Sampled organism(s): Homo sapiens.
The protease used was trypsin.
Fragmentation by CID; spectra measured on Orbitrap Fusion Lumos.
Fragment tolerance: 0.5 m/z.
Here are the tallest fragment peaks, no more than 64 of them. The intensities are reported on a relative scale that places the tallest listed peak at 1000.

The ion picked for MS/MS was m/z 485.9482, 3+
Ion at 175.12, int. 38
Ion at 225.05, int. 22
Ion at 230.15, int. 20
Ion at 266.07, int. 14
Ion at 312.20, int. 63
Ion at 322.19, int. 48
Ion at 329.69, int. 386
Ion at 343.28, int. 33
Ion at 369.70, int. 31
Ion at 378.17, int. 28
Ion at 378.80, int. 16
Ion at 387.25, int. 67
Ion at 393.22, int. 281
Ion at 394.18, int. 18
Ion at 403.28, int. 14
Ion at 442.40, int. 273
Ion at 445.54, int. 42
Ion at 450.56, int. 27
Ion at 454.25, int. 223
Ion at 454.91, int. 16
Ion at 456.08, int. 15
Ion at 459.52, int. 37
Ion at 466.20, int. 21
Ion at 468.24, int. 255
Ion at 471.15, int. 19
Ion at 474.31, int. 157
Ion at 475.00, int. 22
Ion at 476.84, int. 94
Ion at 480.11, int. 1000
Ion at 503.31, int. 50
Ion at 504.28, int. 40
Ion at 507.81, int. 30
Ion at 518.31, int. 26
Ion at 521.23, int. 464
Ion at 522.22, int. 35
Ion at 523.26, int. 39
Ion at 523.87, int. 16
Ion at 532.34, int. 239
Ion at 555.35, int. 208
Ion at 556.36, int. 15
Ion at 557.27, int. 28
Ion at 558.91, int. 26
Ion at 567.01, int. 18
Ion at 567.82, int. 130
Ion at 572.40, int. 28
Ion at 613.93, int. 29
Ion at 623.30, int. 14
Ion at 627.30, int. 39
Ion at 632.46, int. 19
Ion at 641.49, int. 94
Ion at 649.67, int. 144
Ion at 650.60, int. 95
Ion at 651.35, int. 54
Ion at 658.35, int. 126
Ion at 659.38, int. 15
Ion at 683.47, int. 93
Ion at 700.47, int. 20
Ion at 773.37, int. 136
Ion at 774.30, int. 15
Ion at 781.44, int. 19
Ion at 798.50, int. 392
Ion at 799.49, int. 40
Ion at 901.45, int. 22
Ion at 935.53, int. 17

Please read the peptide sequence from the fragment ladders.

The precursor is at m/z 485.9482, its charge is 3+, and its neutral mass is 1454.823 Da.

The y-ion series, read from the C-terminus, with a start of 19.018 (water plus a proton):
y1 175.12: +156.10 = R
y2 322.19: +147.07 = F
y3 393.22: +71.03 = A
y4 521.23: +128.01 = Q
y5 658.35: +137.12 = H
y6 773.37: +115.02 = D
y7 901.45: +128.08 = Q
Last y ion to MH+: 554.38 = an open gap

b series | from N-terminus | start H+ (1.007):
b1 343.28: +342.27 = L/I with the terminal +229.16
b3 555.35: +212.07 = perhaps D + P, or L/I + V (order unknown)
b4 683.47: +128.12 = Q
b5 798.50: +115.03 = D
b6 935.53: +137.03 = H

The steps fix (tmt)-L[212.07]QDHQAFR, where a mass stands for residues that they leave open. L = Leu or Ile.

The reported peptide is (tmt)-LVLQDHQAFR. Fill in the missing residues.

212.07 Da is VL, whose residues add up to 212.152.
Whole peptide: calculated 1454.820 Da, measured 1454.823.

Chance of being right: 0.99
Annotated peaks: y1 (175.12), y2 (322.19), y5++ (329.69), b1 (343.28), y6-H2O++ (378.17), y6++ (387.25), y3 (393.22), y3 13C (394.18), b2 or y7-H2O++ (442.40), b6++ (468.24), prec-H2O+++ (480.11), y4-H2O (503.31), y8++ (507.81), y4 (521.23), y4 13C (522.22), b7-H2O++ (523.26), b7++ (532.34), b3 (555.35), b3 13C (556.36), y9++ (557.27), b8-H2O++ (558.91), b8++ (567.82), b9++ (641.49), y5 (658.35), y5 13C (659.38), b4 (683.47), y6 (773.37), y6 13C (774.30), b5 (798.50), b5 13C (799.49), y7 (901.45), b6 (935.53)